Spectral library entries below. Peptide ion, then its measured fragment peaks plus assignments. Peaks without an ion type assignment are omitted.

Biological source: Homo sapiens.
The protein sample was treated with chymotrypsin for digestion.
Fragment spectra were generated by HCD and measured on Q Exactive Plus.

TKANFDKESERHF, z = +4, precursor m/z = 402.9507
(804.3648,15) "y6"
(690.3211,6) "y11^2"
(675.3216,19) "y5"
(654.8035,14) "y10^2"
(646.2880,10) "y10-NH3^2"
(597.7803,20) "y9^2"
(524.2448,16) "y8^2"
(515.2383,7) "y8-H2O^2"
(503.2471,6) "y12^3"
(466.7323,16) "y7^2"
(460.5473,11) "y11^3"
(459.2439,5) "y3"
(398.6967,6) "prec-NH3^4"
(398.4477,8) "prec-H2O^4"
(393.6796,7) "y6-H2O^2"
(303.1451,6) "y2"
(230.1502,5) "b2"
(166.0863,22) "y1"
(120.0810,100) "Imm-F"
(110.0717,21) "Imm-H"
(102.0552,13) "Imm-E"
Chance of being right: 0.99